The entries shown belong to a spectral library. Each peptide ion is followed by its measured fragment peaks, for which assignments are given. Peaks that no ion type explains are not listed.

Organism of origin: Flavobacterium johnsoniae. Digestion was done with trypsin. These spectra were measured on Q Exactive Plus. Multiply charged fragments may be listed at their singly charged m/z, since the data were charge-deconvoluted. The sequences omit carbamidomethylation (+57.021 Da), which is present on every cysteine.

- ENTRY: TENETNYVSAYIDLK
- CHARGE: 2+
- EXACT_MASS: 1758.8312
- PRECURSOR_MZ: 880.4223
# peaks
129.10 = 25 <y1-18>,
130.09 = 13 <y1-17>,
136.08 = 21 <imm Y>,
147.11 = 22 <y1>,
159.08 = 6 <SA internal>,
203.10 = 37 <a2>,
216.10 = 17 <TN internal>,
226.08 = 17 <EN-18 internal>,
231.10 = 39 <b2>,
244.09 = 29 <EN internal>,
260.20 = 26 <y2>,
278.11 = 5 <NY internal>,
322.14 = 4 <SAY internal>,
327.13 = 22 <b3-18>,
345.14 = 25 <b3>,
375.22 = 36 <y3>,
377.18 = 5 <NYV internal>,
392.18 = 9 <YID internal>,
456.17 = 5 <b4-18>,
474.18 = 9 <b4>,
488.31 = 21 <y4>,
557.22 = 5 <b5-18>,
651.37 = 25 <y5>,
722.40 = 22 <y6>,
809.44 = 100 <y7>,
908.51 = 81 <y8>,
1071.56 = 59 <y9>,
1185.61 = 66 <y10>,
1286.66 = 59 <y11>,
1529.77 = 6 <y13>
//
Certainty: almost certain, 99%

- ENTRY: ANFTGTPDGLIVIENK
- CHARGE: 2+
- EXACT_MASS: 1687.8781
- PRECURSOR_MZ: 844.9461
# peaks
120.08 = 15 <imm F>,
129.10 = 9 <y1-18>,
141.07 = 3 <TG-18 internal>,
147.11 = 6 <y1>,
158.09 = 3 <a2>,
159.08 = 3 <TG internal>,
169.06 = 7 <b2-17>,
186.09 = 41 <b2>,
221.13 = 4 <FT-28 internal>,
249.12 = 8 <FT internal>,
261.16 = 16 <y2>,
333.16 = 18 <b3>,
372.19 = 9 <y3-18>,
383.19 = 8 <PDGL internal>,
390.20 = 13 <y3>,
417.18 = 6 <b4-17>,
434.20 = 7 <b4>,
496.28 = 6 <PDGLI internal>,
503.28 = 27 <y4>,
574.26 = 5 <b6-18>,
575.25 = 7 <b6-17>,
592.28 = 5 <b6>,
595.34 = 17 <PDGLIV internal>,
602.35 = 20 <y5>,
715.44 = 10 <y6>,
885.54 = 13 <y8>,
1080.60 = 4 <y10-17>,
1087.55 = 3 <b11>,
1097.62 = 100 <y10>,
1198.66 = 10 <y11>,
1237.67 = 6 <y12-18>,
1255.69 = 18 <y12>,
1356.73 = 19 <y13>
//
Certainty: almost certain, 99%

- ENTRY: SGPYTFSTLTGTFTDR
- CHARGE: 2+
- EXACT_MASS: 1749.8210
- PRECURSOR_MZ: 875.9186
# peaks
136.08 = 28 <imm Y>,
175.12 = 24 <y1>,
242.11 = 19 <b3>,
290.15 = 6 <y2>,
318.14 = 6 <GPY internal>,
344.16 = 15 <PYT-18 internal>,
362.17 = 4 <PYT internal>,
419.19 = 4 <GPYT internal>,
488.21 = 12 <b5-18>,
538.26 = 9 <y4>,
635.28 = 8 <b6-18>,
696.33 = 22 <y6>,
722.32 = 4 <b7-18>,
794.89 = 5 <y14-18^2>,
797.38 = 53 <y7>,
803.88 = 7 <y14^2>,
823.40 = 7 <y15-18^2>,
867.41 = 5 <precursor-17^2>,
910.47 = 27 <y8>,
1011.51 = 26 <y9>,
1098.54 = 86 <y10>,
1245.61 = 100 <y11>,
1346.67 = 67 <y12>,
1509.72 = 10 <y13>
//
Certainty: almost certain, 99%

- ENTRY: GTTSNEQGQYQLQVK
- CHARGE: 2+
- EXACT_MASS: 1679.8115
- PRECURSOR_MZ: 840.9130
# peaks
147.11 = 41 <y1>,
242.12 = 53 <b3-18>,
246.18 = 29 <y2>,
374.24 = 32 <y3>,
487.32 = 73 <y4>,
778.44 = 40 <y6>,
963.52 = 100 <y8>,
1091.59 = 48 <y9>
//
Certainty: almost certain, 99%

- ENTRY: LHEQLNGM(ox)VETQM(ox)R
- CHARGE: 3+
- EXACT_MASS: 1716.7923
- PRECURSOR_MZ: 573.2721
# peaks
205.06 = 10 <GM(ox) internal>,
251.15 = 42 <b2>,
258.16 = 11 <y2-64>,
285.16 = 9 <LNG internal>,
380.19 = 12 <b3>,
388.19 = 9 <b7-17^2>,
396.70 = 13 <b7^2>,
450.21 = 27 <y3>,
487.26 = 51 <y4-64>,
508.25 = 26 <b4>,
551.26 = 94 <y4>,
616.31 = 100 <y5-64>,
662.29 = 11 <y5-18>,
680.31 = 97 <y5>,
715.37 = 38 <y6-64>,
779.37 = 58 <y6>,
792.41 = 65 <b7>,
922.41 = 32 <b8-17>,
939.43 = 15 <b8>
//
Certainty: almost certain, 99%